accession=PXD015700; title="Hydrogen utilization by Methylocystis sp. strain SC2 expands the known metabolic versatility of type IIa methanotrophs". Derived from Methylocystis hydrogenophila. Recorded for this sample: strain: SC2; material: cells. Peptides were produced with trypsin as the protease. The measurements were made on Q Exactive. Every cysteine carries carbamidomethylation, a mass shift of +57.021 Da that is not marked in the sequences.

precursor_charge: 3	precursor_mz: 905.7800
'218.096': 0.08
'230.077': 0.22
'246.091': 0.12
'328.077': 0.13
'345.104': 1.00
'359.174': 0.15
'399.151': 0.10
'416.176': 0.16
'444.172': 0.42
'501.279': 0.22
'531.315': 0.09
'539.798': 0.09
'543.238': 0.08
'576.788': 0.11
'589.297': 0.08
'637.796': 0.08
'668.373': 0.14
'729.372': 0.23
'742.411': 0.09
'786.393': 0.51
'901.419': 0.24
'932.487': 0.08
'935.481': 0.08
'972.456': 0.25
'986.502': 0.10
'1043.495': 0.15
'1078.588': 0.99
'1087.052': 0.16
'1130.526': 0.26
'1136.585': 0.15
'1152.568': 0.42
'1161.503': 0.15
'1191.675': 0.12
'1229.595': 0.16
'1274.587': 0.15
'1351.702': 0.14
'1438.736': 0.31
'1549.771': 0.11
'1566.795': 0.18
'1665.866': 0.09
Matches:
  DNDVVTTTGFVQSCIPEALHAALEK | confident
Modifications: only the fixed ones
Formula: C117H187N31O41S
Precursor mass error: -1.5 ppm
Backbone bonds with an ion: 13 of 24
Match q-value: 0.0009
Neutral mass: 2714.318 Da
Order not fixed by the main ion series: D1-N2, G9-F10, P16-L19, A21-K25
Ions assigned:
| m/z | ion |
|---|---|
| 531.315 | y_5 |
| 668.373 | y_6 |
| 1078.588 | y_10 |
| 539.798 | y_10 2+ |
| 1191.675 | y_11 |
| 1351.702 | y_12 |
| 1438.736 | y_13 |
| 1566.795 | y_14 |
| 1665.866 | y_15 |
| 935.481 | y_17 2+ |
| 1087.052 | y_20 2+ |
| 1136.585 | y_21 2+ |
| 230.077 | b_2 |
| 345.104 | b_3 |
| 444.172 | b_4 |
| 543.238 | b_5 |
| 1549.771 | y_14-NH3 |
| 328.077 | b_3-NH3 |
| 416.176 | a_4 |